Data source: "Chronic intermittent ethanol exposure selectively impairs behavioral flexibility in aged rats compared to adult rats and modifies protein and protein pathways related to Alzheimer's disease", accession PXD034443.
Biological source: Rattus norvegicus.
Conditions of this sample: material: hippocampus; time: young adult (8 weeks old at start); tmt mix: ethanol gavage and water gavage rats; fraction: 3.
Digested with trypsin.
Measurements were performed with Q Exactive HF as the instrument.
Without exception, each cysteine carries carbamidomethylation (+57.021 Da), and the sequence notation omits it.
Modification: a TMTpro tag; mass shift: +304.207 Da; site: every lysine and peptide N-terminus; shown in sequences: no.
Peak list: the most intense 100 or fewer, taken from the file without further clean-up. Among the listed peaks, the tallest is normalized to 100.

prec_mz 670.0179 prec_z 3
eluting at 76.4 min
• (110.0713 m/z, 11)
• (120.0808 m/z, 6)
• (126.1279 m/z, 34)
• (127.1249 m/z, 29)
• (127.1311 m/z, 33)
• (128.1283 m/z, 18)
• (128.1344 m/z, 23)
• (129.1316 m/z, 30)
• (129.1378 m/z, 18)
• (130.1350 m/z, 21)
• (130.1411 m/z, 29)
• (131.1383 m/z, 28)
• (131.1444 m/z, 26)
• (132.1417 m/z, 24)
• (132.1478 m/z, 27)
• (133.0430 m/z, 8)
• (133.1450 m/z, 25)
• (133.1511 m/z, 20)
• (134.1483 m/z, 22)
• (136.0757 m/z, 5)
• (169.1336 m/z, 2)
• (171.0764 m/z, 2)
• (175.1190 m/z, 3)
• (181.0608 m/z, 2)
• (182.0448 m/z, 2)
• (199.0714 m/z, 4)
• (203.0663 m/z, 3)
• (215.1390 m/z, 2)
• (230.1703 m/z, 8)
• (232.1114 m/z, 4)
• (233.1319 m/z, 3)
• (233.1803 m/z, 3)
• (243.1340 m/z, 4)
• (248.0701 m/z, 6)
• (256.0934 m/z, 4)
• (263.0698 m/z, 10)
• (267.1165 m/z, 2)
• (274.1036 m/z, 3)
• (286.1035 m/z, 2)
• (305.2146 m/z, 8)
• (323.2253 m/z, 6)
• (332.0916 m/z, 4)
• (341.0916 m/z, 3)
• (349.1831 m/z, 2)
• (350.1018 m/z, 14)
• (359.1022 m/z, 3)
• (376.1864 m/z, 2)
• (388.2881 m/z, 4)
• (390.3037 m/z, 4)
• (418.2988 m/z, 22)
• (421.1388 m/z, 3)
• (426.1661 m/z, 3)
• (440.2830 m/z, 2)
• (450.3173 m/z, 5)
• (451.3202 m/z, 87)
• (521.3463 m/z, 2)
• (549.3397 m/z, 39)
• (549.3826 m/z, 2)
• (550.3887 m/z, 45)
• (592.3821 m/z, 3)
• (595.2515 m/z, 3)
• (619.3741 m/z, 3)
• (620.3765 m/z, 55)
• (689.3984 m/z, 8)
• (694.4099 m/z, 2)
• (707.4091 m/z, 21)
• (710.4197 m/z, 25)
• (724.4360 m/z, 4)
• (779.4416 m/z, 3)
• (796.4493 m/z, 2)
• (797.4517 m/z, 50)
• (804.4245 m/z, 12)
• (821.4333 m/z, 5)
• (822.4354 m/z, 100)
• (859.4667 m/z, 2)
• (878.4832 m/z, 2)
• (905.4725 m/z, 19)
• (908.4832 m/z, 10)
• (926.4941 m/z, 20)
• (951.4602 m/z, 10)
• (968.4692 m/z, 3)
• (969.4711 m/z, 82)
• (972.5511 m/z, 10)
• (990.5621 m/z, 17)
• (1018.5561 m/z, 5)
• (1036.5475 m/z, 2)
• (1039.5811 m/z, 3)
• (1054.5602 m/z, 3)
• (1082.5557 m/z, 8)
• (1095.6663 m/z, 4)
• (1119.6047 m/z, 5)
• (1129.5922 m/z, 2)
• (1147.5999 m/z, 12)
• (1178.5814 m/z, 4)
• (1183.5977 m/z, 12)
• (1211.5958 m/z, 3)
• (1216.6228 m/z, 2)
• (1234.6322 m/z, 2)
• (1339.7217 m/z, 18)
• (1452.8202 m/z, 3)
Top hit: LMASDM[Oxidation]IESCVK, 99%
Chemical formula: C72[13C]14H148N16[15N]4O27S3
Theoretical neutral mass: 2007.0336 Da
Precursor mass error: -0.9 ppm
Matched intensity: 86%
Backbone bonds with an ion: 11 of 11
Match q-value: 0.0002
Protein match: Calcium-dependent secretion activator 1 (Cadps, Q62717)
Protein's organism: Rattus norvegicus
Fragment ions: 451.3202 y1; 550.3887 y2; 710.4197 y3; 797.4517 y4; 926.4941 y5; 1039.5811 y6; 418.2988 b1; 549.3397 b2; 620.3765 b3; 707.4091 b4; 822.4354 b5; 969.4711 b6; 1082.5557 b7; 1211.5958 b8; 779.4416 y4-18; 908.4832 y5-18; 689.3984 b4-18; 804.4245 b5-18; 905.4725 b6-64; 951.4602 b6-18; 1018.5561 b7-64; 1147.5999 b8-64; 1234.6322 b9-64; 390.3037 a1; 521.3463 a2; 592.3821 a3; 1054.5602 a7; 1183.5977 a8; 203.0663 int SD; 215.1390 int IE-28; 243.1340 int IE; 248.0701 int SC; 256.0934 int ASD-18; 263.0698 int DM[Oxidation]; 274.1036 int ASD; 332.0916 int SDM[Oxidation]-18; 350.1018 int SDM[Oxidation]; 421.1388 int ASDM[Oxidation]; 133.0430 immonium C(cam); 305.2146 whole tag; 126.1279 tag reporter; 127.1249 tag reporter; 127.1311 tag reporter; 128.1283 tag reporter; 128.1344 tag reporter; 129.1316 tag reporter; 129.1378 tag reporter; 130.1350 tag reporter; 130.1411 tag reporter; 131.1383 tag reporter; 131.1444 tag reporter; 132.1417 tag reporter; 132.1478 tag reporter; 133.1450 tag reporter; 133.1511 tag reporter; 134.1483 tag reporter